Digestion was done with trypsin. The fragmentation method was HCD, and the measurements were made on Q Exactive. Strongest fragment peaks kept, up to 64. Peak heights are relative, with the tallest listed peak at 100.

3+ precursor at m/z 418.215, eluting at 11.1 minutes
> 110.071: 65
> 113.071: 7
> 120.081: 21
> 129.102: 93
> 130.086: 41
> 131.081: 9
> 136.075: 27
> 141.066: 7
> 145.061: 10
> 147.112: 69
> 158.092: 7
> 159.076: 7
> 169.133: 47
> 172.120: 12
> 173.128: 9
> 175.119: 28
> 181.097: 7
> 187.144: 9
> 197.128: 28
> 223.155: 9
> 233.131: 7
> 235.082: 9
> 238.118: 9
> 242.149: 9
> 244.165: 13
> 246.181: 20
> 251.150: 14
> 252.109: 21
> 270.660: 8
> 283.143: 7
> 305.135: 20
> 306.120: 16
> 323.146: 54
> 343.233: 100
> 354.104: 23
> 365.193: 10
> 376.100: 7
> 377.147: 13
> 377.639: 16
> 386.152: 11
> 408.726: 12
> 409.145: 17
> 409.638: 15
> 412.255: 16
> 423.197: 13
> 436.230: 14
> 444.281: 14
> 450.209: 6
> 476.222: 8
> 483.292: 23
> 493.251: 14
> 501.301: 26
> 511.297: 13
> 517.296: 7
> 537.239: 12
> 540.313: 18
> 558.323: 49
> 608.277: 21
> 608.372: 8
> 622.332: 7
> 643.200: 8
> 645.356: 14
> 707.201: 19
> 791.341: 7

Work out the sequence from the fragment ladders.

The precursor is at m/z 418.215, its charge is 3+, and its neutral mass is 1251.623 Da.

y ions read from the C-terminal end; the starting point is water plus a proton (19.018):
y1 147.112: +128.094 = K
y2 246.181: +99.069 = V
y3 343.233: +97.052 = P
y4 444.281: +101.048 = T
y5 501.301: +57.020 = G
y6 558.323: +57.022 = G
y7 645.356: +87.033 = S
The last y ion falls 607.27 short of MH+, which corresponds to a stretch of undetermined residues

From a start of one proton (1.007), the b ions read from the N-terminal end:
b? 323.146: +322.139 = a stretch of undetermined residues
b? 436.230: +113.084 = L/I
b? 493.251: +57.021 = G
b? 608.277: +115.026 = D

From these steps alone: [gap 322.139]LGDSGGTPVK. L is written for L/I.

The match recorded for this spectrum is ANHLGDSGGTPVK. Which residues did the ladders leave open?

ANH weighs 322.139, for the gap of 322.139.
Its calculated mass is 1251.621 Da, and the precursor gives 1251.623.

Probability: 99%
Fragment matches:
110.071  imm H
129.102  y1-18
130.086  y1-17
131.081  internal GT-28
141.066  internal GT-18
145.061  internal SG
147.112  y1
158.092  a2
159.076  internal GT
169.133  internal PV-28
172.120  y3^2
197.128  internal PV
223.155  internal HL-28
242.149  y5-18^2
246.181  y2
251.150  internal HL
252.109  internal NH
270.660  y6-18^2
305.135  b3-18
306.120  b3-17
323.146  b3
343.233  y3
365.193  internal NHL
423.197  internal HLGD
436.230  b4
444.281  y4
476.222  b5-17
483.292  y5-18
493.251  b5
501.301  y5
540.313  y6-18
558.323  y6
608.277  b6
645.356  y7
791.341  b9-18